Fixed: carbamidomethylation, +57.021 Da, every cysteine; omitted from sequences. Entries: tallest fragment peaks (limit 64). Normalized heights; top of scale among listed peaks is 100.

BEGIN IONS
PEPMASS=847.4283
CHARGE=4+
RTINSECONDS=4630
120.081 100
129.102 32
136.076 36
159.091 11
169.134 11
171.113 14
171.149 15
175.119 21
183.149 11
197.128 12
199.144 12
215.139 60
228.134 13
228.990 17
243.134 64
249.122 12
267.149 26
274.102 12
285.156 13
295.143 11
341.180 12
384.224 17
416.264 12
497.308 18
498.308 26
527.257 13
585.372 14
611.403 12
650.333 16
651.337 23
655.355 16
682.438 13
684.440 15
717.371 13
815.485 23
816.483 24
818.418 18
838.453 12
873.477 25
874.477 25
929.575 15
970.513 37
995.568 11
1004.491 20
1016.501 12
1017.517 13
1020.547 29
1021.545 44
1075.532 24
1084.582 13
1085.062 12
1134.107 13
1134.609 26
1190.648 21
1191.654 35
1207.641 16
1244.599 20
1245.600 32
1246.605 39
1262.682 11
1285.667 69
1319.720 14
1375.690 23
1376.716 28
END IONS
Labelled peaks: 120.081 imm F | 136.076 imm Y | 159.091 imm W | 175.119 y1 | 215.139 a2 | 243.134 b2 | 274.102 int(TGD) | 341.180 int(PDK) | 416.264 y3 | 655.355 int(PDKWK) | 717.371 y5 | 818.418 y6 | 970.513 y15²⁺ | 1004.491 y7 | 1075.532 y8 | 1084.582 y17²⁺ | 1134.107 y18²⁺ | 1134.609 y18²⁺ iso1 | 1207.641 y19²⁺ | 1285.667 y10
Leading candidate: IEFFTGDYFVLDPDKWKPIAWTWDQLR (high, 90%)
Elemental formula: C165H228N36O42 | Calculated monoisotopic mass: 3385.6812 Da | Bonds covered: 12 of 26 | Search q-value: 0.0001 | Neutral mass: 3385.684 Da | Residues the ladder does not order: I1-E2, F3-Y8, L11-D12, P13-K17, P18-I19, W23-D24, Q25-L26

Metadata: Sample details: organism: Metallosphaera javensis; material: whole cells; treatment: none (host monoculture). The proteins had been digested by trypsin. Instrument: Orbitrap Exploris 480 (fragmentation by HCD).